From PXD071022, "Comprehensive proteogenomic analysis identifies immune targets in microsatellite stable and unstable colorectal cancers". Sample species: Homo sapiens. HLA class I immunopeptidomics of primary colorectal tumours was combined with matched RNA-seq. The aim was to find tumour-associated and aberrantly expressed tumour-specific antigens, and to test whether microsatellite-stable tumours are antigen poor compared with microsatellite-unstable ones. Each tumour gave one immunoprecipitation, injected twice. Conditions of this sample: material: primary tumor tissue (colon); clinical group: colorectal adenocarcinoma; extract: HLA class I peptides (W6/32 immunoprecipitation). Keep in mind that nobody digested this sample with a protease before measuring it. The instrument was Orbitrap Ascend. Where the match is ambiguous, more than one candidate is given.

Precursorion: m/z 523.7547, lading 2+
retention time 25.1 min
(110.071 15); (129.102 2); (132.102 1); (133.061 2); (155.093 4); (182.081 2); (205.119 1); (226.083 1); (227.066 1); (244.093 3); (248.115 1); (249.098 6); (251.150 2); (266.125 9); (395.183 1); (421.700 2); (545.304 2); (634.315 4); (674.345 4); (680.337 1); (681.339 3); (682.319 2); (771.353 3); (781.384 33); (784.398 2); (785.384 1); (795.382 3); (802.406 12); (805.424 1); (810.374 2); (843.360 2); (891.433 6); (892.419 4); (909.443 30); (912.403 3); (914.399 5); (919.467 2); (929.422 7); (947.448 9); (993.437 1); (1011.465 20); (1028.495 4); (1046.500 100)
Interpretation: HQFSRDASV [high]
Mass error: +0.7 ppm | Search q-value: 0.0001 | Protein: Spectrin beta chain, non-erythrocytic 1 (SPTBN1, Q01082) | Protein positions: 2020-2028 | Protein's organism: Homo sapiens
Matched peaks: 110.07 is immonium H, 205.12 is y2, 248.12 is b2-H2O, 249.10 is b2-NH3, 266.13 is b2, 395.18 is b3-H2O, 421.70 is b7(2+), 634.32 is y6, 771.35 is b6, 781.38 is y7, 891.43 is y8-H2O, 892.42 is y8-NH3, 909.44 is y8, 912.40 is b8-NH3, 929.42 is b8, 1046.50 is precursor
Probable second peptide in the scan: DQQEREGAL [z=2] - 132.10 is y1, 244.09 is b2, 545.30 is y5, 674.35 is y6, 802.41 is y7, 843.36 is b7, 914.40 is b8